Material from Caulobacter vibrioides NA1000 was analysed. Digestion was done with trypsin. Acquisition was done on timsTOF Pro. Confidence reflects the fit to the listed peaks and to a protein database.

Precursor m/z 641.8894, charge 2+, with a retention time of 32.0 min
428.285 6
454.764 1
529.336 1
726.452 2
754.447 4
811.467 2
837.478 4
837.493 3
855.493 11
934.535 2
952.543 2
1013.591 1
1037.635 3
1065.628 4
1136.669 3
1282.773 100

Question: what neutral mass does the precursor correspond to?
1281.764 Da. Working: subtract the proton mass 1.00728 from the m/z, then multiply by 2.

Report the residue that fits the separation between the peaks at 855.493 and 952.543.
The match is proline (P): gap 97.050, residue mass 97.053.

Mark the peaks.
428.285 [y4]; 529.336 [y5]; 1013.591 [y9]; 754.447 [b6]; 855.493 [b7]; 952.543 [b8]; 1065.628 [b9]; 1136.669 [b10]; 837.478 [b7-H2O]; 934.535 [b8-H2O]; 726.452 [a6]; 1037.635 [a9]; 1282.773 [parent]

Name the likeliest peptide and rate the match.
LREELLTPIAK (99%)

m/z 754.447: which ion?
m/z 754.447 represents b6, namely the first 6 residues (LREELL), charge 1+.

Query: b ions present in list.
b6, b7, b8, b9 and b10.